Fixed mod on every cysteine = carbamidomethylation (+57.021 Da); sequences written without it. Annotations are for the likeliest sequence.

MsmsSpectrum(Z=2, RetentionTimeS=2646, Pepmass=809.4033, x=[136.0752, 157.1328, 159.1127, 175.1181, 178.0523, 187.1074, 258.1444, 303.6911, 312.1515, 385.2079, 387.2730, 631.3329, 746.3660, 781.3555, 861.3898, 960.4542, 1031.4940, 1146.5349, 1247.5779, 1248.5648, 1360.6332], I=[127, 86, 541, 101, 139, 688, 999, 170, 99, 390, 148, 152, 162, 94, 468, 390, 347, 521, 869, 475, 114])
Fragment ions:
y1+	175.12
y3+	387.27
y5+	631.33
y6+	746.37
y7+	861.39
y8+	960.45
y9+	1031.49
y10+	1146.53
y11+	1247.58
y12+	1360.63
b2+	187.11
b3+	258.14
a2+	159.11
Sequence: SVALTDAVDDEDLVR, confident, 99%
PTMs: none | Formula: C67H112N18O28 | Precursor error: +1.7 ppm | Intensity explained: 78% | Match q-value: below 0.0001 | From protein: Hercynine oxygenase (egtB, A0A9R0NZJ7) | Location: 29-43 | Measured neutral mass: 1616.792 Da | Residues the ladder does not order: S1-V2, E11-D12, L13-V14

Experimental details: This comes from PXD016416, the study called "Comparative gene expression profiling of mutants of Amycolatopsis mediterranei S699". This one is from Amycolatopsis mediterranei S699. Experimental condition: material: cells. The peptides result from digestion with trypsin. Measured on Q Exactive.